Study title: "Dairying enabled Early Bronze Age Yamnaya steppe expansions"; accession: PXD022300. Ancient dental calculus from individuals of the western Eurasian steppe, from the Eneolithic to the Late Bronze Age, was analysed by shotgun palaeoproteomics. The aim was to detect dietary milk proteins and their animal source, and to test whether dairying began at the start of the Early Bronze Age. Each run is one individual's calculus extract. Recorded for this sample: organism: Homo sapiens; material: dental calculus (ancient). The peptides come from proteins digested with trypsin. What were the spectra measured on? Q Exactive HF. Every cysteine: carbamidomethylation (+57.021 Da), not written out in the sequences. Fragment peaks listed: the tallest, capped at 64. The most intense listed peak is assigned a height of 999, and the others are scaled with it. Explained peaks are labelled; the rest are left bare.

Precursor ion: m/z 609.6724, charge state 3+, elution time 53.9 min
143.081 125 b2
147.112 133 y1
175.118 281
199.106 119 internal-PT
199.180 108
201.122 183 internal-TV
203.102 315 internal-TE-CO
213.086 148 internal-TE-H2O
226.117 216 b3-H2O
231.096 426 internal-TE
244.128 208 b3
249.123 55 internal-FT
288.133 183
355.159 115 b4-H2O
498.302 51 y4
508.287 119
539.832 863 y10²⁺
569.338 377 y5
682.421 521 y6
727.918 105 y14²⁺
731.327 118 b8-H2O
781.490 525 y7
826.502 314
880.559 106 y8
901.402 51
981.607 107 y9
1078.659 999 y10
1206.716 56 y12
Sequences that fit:
1. AATEFTGAPTVVLAHTIK (high, 99%)
Elemental formula: C83H135N21O25; Cleavages seen: 12 of 17; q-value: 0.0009; Precursor neutral mass: 1825.995 Da; Residues whose order the peaks leave open: F5-T6, G7-A8, H15-I17